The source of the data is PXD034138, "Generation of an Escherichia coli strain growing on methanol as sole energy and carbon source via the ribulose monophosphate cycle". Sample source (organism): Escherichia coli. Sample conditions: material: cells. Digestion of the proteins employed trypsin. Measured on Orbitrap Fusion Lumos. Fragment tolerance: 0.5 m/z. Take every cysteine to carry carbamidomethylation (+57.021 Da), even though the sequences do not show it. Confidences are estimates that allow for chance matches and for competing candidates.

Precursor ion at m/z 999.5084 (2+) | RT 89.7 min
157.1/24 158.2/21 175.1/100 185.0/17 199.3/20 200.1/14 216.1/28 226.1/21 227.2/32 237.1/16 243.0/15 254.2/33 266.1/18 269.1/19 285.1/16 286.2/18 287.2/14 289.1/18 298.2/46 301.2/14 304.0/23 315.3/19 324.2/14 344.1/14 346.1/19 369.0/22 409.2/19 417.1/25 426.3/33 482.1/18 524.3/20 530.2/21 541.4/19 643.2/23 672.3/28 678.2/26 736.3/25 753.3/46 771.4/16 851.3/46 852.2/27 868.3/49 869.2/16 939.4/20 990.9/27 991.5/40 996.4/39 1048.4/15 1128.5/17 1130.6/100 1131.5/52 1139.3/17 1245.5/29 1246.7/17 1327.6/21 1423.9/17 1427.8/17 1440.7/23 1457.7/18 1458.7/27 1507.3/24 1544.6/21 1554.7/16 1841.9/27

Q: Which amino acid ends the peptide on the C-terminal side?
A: Arginine (R)

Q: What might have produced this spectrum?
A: RPSLSPDDAGCQALLIER
ID confidence: 99%

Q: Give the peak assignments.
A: 157.1 -> y1-H2O, 175.1 -> y1, 226.1 -> a2, 237.1 -> b2-NH3, 254.2 -> b2, 286.2 -> y2-H2O, 304.0 -> y2, 324.2 -> b3-NH3, 417.1 -> y3, 426.3 -> a4, 524.3 -> b5-NH3, 530.2 -> y4, 541.4 -> b5, 643.2 -> y5, 678.2 -> b13++, 736.3 -> b7-NH3, 753.3 -> b7, 851.3 -> b8-NH3, 852.2 -> b8-NH3 13C, 868.3 -> b8, 869.2 -> b8 13C, 939.4 -> b9, 991.5 -> prec-NH3++, 996.4 -> b10, 1128.5 -> a11, 1130.6 -> y10, 1131.5 -> y10 13C, 1139.3 -> b11-NH3, 1245.5 -> y11, 1327.6 -> a13, 1457.7 -> y13, 1544.6 -> y14, 1841.9 -> y17